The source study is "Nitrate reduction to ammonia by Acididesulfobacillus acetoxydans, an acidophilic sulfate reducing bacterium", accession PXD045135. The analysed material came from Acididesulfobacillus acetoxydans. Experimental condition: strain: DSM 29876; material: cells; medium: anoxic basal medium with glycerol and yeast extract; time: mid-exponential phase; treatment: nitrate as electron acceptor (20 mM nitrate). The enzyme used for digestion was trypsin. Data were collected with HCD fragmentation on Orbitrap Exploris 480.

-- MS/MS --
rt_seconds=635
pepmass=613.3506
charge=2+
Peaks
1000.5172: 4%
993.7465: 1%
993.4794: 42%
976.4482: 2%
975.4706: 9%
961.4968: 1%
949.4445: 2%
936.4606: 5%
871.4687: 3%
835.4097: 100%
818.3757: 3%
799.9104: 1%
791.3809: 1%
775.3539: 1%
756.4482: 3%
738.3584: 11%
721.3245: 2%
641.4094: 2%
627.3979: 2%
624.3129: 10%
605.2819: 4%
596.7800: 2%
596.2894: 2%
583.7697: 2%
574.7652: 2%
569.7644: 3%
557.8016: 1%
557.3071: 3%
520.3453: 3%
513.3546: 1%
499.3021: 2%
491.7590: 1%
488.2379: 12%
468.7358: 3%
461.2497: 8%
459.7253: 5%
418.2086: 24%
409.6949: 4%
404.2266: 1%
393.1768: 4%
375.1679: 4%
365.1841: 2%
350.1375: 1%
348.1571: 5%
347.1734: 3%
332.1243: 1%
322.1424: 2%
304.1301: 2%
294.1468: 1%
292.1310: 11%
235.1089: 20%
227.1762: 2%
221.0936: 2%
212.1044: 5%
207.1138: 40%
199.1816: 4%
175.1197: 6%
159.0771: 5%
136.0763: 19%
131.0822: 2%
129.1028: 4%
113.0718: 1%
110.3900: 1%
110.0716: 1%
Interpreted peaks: 175.1197 (y1 +R), 499.3021 (y5), 627.3979 (y6 +K)
Peptide call: LADEAVKAPGVR
Confidence: 0.90
Also possible: none found
Modified residues: none | Calculated monoisotopic mass: 1224.6826 Da | Share of listed intensity explained: 2% | Protein match: Biotin carboxylase (DEACI_2481, A0A8S0WGD9) | Residues: 44-55 | Taxon: Acididesulfobacillus acetoxydans | Residues whose order the peaks leave open: L1-V6, A8-V11
Likely interfering peptide: AYGTPNYGTQR (2+, m/z 614.29): 235.1089 (b2), 292.1310 (b3), 393.1768 (b4), 404.2266 (y3), 461.2497 (y4), 624.3129 (y5), 835.4097 (y7), 993.4794 (y9)